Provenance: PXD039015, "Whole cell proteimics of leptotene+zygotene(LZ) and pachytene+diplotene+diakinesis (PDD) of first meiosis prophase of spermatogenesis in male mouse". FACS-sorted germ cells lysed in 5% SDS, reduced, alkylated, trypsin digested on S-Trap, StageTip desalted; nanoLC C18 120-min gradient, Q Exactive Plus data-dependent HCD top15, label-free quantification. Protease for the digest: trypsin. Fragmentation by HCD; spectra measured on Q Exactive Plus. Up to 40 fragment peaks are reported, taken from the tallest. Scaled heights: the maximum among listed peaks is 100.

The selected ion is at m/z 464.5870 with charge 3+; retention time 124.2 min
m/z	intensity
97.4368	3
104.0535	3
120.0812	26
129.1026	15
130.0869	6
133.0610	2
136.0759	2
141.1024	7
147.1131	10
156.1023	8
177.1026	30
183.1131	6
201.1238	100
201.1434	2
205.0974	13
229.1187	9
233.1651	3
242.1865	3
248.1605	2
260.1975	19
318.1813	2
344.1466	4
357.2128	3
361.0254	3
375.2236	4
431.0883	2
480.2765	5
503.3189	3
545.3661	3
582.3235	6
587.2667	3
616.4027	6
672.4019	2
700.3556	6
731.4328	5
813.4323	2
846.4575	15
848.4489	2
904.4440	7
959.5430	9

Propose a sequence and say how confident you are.
DIGFLDDLKDLK
Confidence: 99%

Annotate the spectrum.
147.11: y1; 260.20: y2; 375.22: y3; 503.32: y4; 616.40: y5; 731.43: y6; 846.46: y7; 959.54: y8; 480.28: y8^2; 582.32: y10^2; 229.12: b2; 129.10: y1-H2O; 130.09: y1-NH3; 242.19: y2-H2O; 357.21: y3-H2O; 201.12: a2; 177.10: GF-CO internal; 205.10: GF internal; 318.18: IGF internal; 344.15: LDD internal; 120.08: F immonium

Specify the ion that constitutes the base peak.
Ion: a2. m/z: 201.1238. Corresponds to the first 2 residues (DI), charge 1+, minus CO.